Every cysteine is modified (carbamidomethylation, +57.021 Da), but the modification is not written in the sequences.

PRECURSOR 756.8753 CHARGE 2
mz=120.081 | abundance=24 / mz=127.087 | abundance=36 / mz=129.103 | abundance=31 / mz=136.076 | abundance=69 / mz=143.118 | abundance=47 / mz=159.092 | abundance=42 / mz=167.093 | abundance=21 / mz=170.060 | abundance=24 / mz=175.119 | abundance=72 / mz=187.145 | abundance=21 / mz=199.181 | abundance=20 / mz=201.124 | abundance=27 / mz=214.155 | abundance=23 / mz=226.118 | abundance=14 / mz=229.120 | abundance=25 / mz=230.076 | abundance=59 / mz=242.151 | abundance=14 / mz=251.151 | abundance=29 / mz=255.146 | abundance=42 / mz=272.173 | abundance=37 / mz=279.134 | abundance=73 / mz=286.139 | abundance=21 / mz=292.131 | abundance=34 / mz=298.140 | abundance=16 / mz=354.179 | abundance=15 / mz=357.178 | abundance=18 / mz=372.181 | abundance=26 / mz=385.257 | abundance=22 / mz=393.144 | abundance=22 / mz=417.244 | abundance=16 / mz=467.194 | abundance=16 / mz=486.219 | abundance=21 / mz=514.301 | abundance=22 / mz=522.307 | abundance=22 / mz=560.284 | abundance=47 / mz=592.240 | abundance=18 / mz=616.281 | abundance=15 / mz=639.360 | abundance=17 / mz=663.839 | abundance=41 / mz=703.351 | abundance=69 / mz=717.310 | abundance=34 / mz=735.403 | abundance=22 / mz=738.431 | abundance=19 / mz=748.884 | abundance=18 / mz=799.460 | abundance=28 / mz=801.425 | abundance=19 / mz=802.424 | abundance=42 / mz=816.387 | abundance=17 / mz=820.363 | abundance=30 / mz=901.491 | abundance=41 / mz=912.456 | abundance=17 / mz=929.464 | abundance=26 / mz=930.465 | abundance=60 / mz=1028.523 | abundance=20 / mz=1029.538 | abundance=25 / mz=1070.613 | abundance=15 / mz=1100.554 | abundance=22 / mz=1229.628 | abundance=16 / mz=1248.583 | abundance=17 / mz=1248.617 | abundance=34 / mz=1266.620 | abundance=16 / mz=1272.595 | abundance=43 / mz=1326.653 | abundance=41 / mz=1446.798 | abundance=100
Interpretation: WPEAVEQQQELR [very high, 99%]
PTMs: none
Precursor mass error: -0.5 ppm
Intensity explained: 19%
Source protein: RecBCD enzyme subunit RecC (recC, A0A643IT06)
Position in protein: 973-984
Organism: Pseudomonas aeruginosa
Matched peaks: immonium W at 159.092, y_1 at 175.119, y_3 at 417.244, y_11++ at 663.839, y_6 at 801.425, y_7-H2O at 912.456, y_7 at 930.465, y_8 at 1029.538, y_9 at 1100.554, y_10 at 1229.628, y_11 at 1326.653

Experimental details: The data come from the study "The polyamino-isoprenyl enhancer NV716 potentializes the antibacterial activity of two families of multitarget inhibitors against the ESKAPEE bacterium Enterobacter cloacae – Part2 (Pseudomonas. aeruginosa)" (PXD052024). The sample material stems from Pseudomonas aeruginosa BWHPSA046. Sample conditions: strain: PAO1; material: total cell lysate; extract: streptavidin enrichment of desthiobiotin-clicked proteins. Proteolytic enzyme: trypsin. Recorded on Q Exactive Plus. The peak lists were processed by MaxQuant, which moves fragments of known charge to their 1+ m/z.